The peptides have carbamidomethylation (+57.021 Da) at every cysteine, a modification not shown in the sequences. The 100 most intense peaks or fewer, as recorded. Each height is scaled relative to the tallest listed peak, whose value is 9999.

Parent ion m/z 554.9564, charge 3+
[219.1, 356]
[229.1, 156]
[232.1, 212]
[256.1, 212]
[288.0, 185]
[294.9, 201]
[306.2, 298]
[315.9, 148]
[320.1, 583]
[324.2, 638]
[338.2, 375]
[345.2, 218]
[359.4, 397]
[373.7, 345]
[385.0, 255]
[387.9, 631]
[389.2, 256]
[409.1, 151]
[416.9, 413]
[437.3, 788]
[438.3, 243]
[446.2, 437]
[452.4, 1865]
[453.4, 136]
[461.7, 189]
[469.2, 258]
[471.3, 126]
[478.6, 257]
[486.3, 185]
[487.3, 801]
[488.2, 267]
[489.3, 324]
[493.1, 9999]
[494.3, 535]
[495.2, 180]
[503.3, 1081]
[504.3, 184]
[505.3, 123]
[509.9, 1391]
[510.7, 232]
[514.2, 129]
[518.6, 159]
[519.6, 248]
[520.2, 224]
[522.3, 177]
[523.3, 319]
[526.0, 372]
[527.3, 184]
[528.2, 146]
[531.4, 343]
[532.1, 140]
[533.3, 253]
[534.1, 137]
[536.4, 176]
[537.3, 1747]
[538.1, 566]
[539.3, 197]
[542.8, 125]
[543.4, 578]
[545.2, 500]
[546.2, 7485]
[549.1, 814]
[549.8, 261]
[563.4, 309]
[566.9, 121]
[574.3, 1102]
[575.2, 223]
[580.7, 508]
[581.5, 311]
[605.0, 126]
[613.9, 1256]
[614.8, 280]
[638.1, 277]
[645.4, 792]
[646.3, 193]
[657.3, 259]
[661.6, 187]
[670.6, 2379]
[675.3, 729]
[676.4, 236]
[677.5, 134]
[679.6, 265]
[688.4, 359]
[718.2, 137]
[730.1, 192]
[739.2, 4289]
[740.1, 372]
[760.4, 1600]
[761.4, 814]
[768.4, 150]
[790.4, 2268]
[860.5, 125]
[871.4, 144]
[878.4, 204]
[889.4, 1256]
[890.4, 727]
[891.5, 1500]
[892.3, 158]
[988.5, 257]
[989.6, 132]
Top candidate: SVHITHVEDAANTLR [0.99]
Calculated monoisotopic mass: 1661.8485 Da
Error: -0.7 ppm
Share of listed intensity explained: 55%
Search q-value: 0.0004
Order taken from the database: S1-V2, L14-R15
Fragment annotation: {"389.2": "y3", "503.3": "y4", "574.3": "y5", "645.4": "y6", "760.4": "y7", "889.4": "y8", "988.5": "y9", "563.4": "y10^2", "613.9": "y11^2", "670.6": "y12^2", "739.2": "y13^2", "493.1": "y13^3", "324.2": "b3", "437.3": "b4", "675.3": "b6", "452.4": "b8^2", "509.9": "b9^2", "545.2": "b10^2", "688.4": "b13^2", "306.2": "b3-H2O", "657.3": "b6-H2O", "487.3": "y13-H2O^3 or y13-NH3^3", "549.1": "precursor-H2O^3", "438.3": "b4 isotope", "504.3": "y4 isotope", "575.2": "y5 isotope", "646.3": "y6 isotope", "676.4": "b6 isotope", "761.4": "y7 isotope", "890.4": "y8 isotope", "989.6": "y9 isotope"}

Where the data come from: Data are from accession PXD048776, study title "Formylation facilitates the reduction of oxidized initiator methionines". The sample originates from Escherichia coli. In vitro reduction of oxidized formylated substrate by MsrA or MsrB; peptides analysed on a 30 cm C18 nanoLC column with an Easy nLC-1200 coupled to an Orbitrap Fusion Lumos, positive mode, data-dependent acquisition with CID ion-trap MS2. Experimental condition: method: C18 nanoLC, Orbitrap Fusion Lumos, positive mode, DDA CID. Protein digestion was performed with trypsin. Spectra were acquired by CID fragmentation. Fragments were measured at unit resolution, so match them within 0.5 m/z.